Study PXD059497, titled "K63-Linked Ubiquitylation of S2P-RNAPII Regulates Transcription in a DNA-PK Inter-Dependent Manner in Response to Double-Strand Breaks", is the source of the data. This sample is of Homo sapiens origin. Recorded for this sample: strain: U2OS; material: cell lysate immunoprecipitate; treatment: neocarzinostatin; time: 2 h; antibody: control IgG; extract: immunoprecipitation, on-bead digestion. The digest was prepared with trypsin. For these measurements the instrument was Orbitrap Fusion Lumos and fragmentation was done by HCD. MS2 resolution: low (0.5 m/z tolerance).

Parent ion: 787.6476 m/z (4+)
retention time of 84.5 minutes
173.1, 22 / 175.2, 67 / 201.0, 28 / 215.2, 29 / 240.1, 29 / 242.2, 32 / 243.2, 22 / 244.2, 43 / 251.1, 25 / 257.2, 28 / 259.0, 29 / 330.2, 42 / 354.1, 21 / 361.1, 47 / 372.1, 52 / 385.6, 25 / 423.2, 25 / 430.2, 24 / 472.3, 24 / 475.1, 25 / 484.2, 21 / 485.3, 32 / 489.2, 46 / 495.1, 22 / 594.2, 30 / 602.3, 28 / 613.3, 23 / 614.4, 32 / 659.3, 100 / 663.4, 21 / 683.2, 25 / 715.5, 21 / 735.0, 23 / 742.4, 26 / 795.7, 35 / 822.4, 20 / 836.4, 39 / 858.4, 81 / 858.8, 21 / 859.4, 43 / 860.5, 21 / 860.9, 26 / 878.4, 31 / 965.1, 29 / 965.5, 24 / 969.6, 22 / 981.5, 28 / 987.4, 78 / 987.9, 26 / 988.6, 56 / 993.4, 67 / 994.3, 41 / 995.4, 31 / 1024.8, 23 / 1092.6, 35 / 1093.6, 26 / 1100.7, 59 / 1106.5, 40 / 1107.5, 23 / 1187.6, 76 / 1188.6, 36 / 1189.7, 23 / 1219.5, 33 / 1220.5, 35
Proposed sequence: KQDFDEDDILKELEELSLEAQGIKADR (prob. 0.99)
PTMs: none | Molecular formula: C135H219N35O51 | Calculated mass: 3146.5619 Da | Source protein: Eukaryotic translation initiation factor 5B (EIF5B, O60841) | Location: 50-76 | Taxon: Homo sapiens | Residues whose order the peaks leave open: K1-Q2, F4-D7, K11-E12, L13-E14, E15-L16, A20-Q21, A25-D26
Peak assignments:
y1 175.2
b2-NH3 240.1
b2 257.2
y6++ 330.2
b3-H2O 354.1
y3 361.1
b3 372.1
y4 489.2
y5 602.3
y6 659.3
y13++ 715.5
b13++ or y21+++ 795.7
y15++ 836.4
y8 858.4
b7 878.4
y17++ 965.1
b16++ 981.5
y9 987.4
b8 993.4
b8 iso1 994.3
b17++ 1024.8
y10 1100.7
b9 1106.5
b9 iso1 1107.5
y11 1187.6
y11 iso1 1188.6
b10 1219.5